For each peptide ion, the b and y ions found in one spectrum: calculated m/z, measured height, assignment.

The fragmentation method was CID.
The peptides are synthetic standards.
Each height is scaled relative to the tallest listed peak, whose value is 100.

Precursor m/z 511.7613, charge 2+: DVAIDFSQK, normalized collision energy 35
'147.113','1' <y1+>; '215.103','32' <b2+>; '275.171','1' <y2+>
'286.140','26' <b3+>; '362.203','5' <y3+>; '369.195','1' <y6++>
'399.224','21' <b4+>; '404.714','10' <y7++>; '454.248','1' <y8++>
'624.299','53' <y5+>; '661.319','4' <b6+>; '737.383','38' <y6+>
'748.351','1' <b7+>; '808.420','100' <y7+>; '876.410','3' <b8+>
'907.488','1' <y8+>

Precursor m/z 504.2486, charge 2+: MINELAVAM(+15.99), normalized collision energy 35
'166.053','33' <y1+>; '237.090','78' <y2+>; '245.132','3' <b2+>
'336.159','84' <y3+>; '359.175','3' <b3+>; '407.196','52' <y4+>
'488.217','14' <b4+>; '520.280','9' <y5+>; '601.301','38' <b5+>
'649.323','3' <y6+>; '672.339','100' <b6+>; '763.365','5' <y7+>
'771.407','92' <b7+>; '842.444','31' <b8+>; '876.450','1' <y8+>

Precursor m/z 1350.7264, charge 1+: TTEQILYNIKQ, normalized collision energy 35
'388.255','2' <y3+>; '460.204','2' <b4+>; '502.298','21' <y4+>
'573.288','12' <b5+>; '665.362','24' <y5+>; '686.372','18' <b6+>
'778.446','20' <y6+>; '849.435','18' <b7+>; '891.530','9' <y7+>
'963.478','28' <b8+>; '1019.588','8' <y8+>; '1076.562','100' <b9+>
'1148.631','6' <y9+>; '1204.657','4' <b10+>; '1249.679','1' <y10+>

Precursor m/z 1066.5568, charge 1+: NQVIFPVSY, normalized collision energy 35
'342.177','16' <b3+>; '368.182','1' <y3+>; '455.261','24' <b4+>
'465.234','71' <y4+>; '602.330','80' <b5+>; '612.303','100' <y5+>
'699.382','4' <b6+>; '725.387','23' <y6+>; '798.451','45' <b7+>
'824.455','8' <y7+>; '885.483','50' <b8+>; '952.514','2' <y8+>

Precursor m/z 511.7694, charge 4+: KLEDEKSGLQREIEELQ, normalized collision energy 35
'147.076','4' <y1+>; '186.118','1' <b3++>; '242.186','1' <b2+>
'248.469','1' <b6+++>; '260.160','4' <y2+>; '296.487','1' <b8+++>
'308.153','1' <b5++>; '334.182','1' <b9+++>; '371.229','1' <b3+>
'372.200','1' <b6++>; '376.868','1' <b10+++>; '389.203','1' <y3+>
'415.716','1' <b7++>; '444.227','1' <b8++>; '458.740','1' <y7++>
'471.916','1' <b12+++>; '477.260','1' <y12+++>; '486.256','5' <b4+>
'500.769','4' <b9++>; '518.246','1' <y4+>; '520.274','1' <y13+++>
'552.625','15' <b14+++>; '558.616','1' <y14+++>; '579.312','1' <y9++>
'595.639','100' <b15+++>; '601.630','1' <y15+++>; '615.298','2' <b5+>
'639.325','9' <y16+++>; '642.849','1' <b11++>; '651.338','1' <y11++>
'707.370','4' <b12++>; '715.386','1' <y12++>; '743.393','1' <b6+>
'760.372','1' <y6+>; '763.912','1' <b13++>; '828.434','1' <b14++>
'830.425','1' <b7+>; '837.421','1' <y14++>; '887.447','1' <b8+>
'892.955','23' <b15++>; '949.497','1' <b16++>; '958.484','1' <y16++>
'1000.531','1' <b9+>; '1128.589','1' <b10+>; '1284.691','1' <b11+>

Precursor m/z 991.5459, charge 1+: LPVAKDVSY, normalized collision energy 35
'310.213','2' <b3+>; '368.182','1' <y3+>; '381.250','6' <b4+>
'483.209','1' <y4+>; '509.345','17' <b5+>; '611.304','10' <y5+>
'624.372','15' <b6+>; '682.341','21' <y6+>; '723.440','100' <b7+>
'781.409','4' <y7+>; '810.472','54' <b8+>; '878.462','4' <y8+>

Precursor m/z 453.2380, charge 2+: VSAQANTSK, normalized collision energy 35
'187.108','34' <b2+>; '234.145','5' <y2+>; '258.145','7' <b3+>
'335.193','10' <y3+>; '360.188','45' <y7++>; '386.203','11' <b4+>
'403.704','17' <y8++>; '520.273','41' <y5+>; '571.283','5' <b6+>
'648.331','27' <y6+>; '672.331','6' <b7+>; '719.368','100' <y7+>
'759.363','6' <b8+>; '806.400','19' <y8+>

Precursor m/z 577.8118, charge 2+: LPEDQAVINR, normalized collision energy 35
'175.119','1' <y1+>; '211.144','3' <b2+>; '289.162','6' <y2+>
'340.187','3' <b3+>; '350.709','1' <y6++>; '402.246','18' <y3+>
'408.222','1' <y7++>; '455.214','7' <b4+>; '472.743','1' <y8++>
'501.314','11' <y4+>; '521.270','100' <y9++>; '572.352','11' <y5+>
'583.272','1' <b5+>; '654.309','3' <b6+>; '700.410','11' <y6+>
'753.378','5' <b7+>; '815.437','13' <y7+>; '866.462','2' <b8+>
'944.480','16' <y8+>; '980.505','1' <b9+>; '1041.532','3' <y9+>

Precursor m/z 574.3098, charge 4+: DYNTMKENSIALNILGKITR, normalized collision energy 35
'173.120','1' <y4+++>; '175.119','4' <y1+>; '192.127','1' <y5+++>
'195.129','1' <y3++>; '259.176','1' <y4++>; '276.167','4' <y2+>
'279.098','16' <b2+>; '287.687','2' <y5++>; '343.226','2' <y9+++>
'344.229','1' <y6++>; '377.165','1' <b6++>; '389.251','4' <y3+>
'393.140','10' <b3+>; '404.599','13' <y11+++>; '433.610','3' <y12+++>
'441.687','2' <b7++>; '457.793','8' <y8++>; '471.624','3' <y13+++>
'494.188','11' <b4+>; '498.708','5' <b8++>; '514.335','39' <y9++>
'514.638','39' <y14+++>; '542.224','24' <b9++>; '549.853','100' <y10++>
'557.337','39' <y15+++>; '574.367','1' <y5+>; '598.766','13' <b10++>
'606.395','27' <y11++>; '625.229','9' <b5+>; '634.700','23' <y17+++>
'649.911','8' <y12++>; '672.714','51' <y18+++>; '687.451','3' <y6+>
'706.933','10' <y13++>; '707.373','10' <b19+++>; '727.068','4' <y19+++>
'747.848','6' <b13++>; '753.324','2' <b6+>; '771.454','4' <y14++>
'800.535','1' <y7+>; '804.390','4' <b14++>; '835.502','1' <y15++>
'882.366','2' <b7+>; '889.443','1' <b16++>; '914.578','1' <y8+>
'951.546','1' <y17++>; '953.491','1' <b17++>; '996.409','2' <b8+>
'1008.567','1' <y18++>; '1027.662','1' <y9+>; '1060.556','1' <b19++>
'1083.441','6' <b9+>; '1196.525','1' <b10+>; '1211.783','1' <y11+>
'1267.562','1' <b11+>

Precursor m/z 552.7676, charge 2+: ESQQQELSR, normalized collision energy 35
'175.119','18' <y1+>; '217.082','3' <b2+>; '262.151','100' <y2+>
'345.140','14' <b3+>; '375.235','61' <y3+>; '444.730','31' <y7++>
'473.199','20' <b4+>; '488.246','36' <y8++>; '504.278','84' <y4+>
'601.258','12' <b5+>; '632.336','52' <y5+>; '730.300','8' <b6+>
'760.395','45' <y6+>; '843.384','16' <b7+>; '888.453','4' <y7+>
'930.416','9' <b8+>; '975.485','7' <y8+>

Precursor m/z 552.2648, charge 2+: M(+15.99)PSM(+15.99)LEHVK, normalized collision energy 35
'245.095','16' <b2+>; '246.181','15' <y2+>; '313.187','6' <y5++>
'332.127','6' <b3+>; '383.240','23' <y3+>; '429.678','23' <b7++>
'430.221','21' <y7++>; '478.747','29' <y8++>; '479.163','43' <b4+>
'479.212','43' <b8++>; '592.247','8' <b5+>; '625.367','100' <y5+>
'721.290','20' <b6+>; '772.402','18' <y6+>; '858.348','31' <b7+>
'859.434','35' <y7+>; '956.487','21' <y8+>; '957.417','35' <b8+>

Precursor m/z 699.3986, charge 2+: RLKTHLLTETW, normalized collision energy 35
'205.097','3' <y1+>; '270.192','2' <b2+>; '306.145','8' <y2+>
'318.701','1' <b5++>; '375.243','2' <b6++>; '398.287','4' <b3+>
'431.785','4' <b7++>; '435.187','3' <y3+>; '450.235','1' <y7++>
'482.309','10' <b8++>; '499.335','4' <b4+>; '536.235','4' <y4+>
'546.830','35' <b9++>; '597.354','100' <b10++>; '621.348','3' <y10++>
'636.394','11' <b5+>; '649.319','10' <y5+>; '749.478','16' <b6+>
'762.403','4' <y6+>; '862.562','24' <b7+>; '899.462','4' <y7+>
'963.610','5' <b8+>; '1000.510','2' <y8+>; '1092.652','10' <b9+>
'1128.605','1' <y9+>; '1193.700','3' <b10+>

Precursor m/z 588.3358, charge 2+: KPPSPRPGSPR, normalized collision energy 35
'175.119','3' <y1+>; '226.155','5' <b2+>; '254.150','1' <b5++>
'272.172','4' <y2+>; '323.208','2' <b3+>; '359.204','2' <y3+>
'383.720','6' <y7++>; '410.240','4' <b4+>; '427.236','8' <y8++>
'475.762','19' <y9++>; '513.278','14' <y5+>; '524.288','100' <y10++>
'663.394','6' <b6+>; '766.432','5' <y7+>; '817.468','1' <b8+>
'853.464','19' <y8+>; '950.517','18' <y9+>; '1001.553','12' <b10+>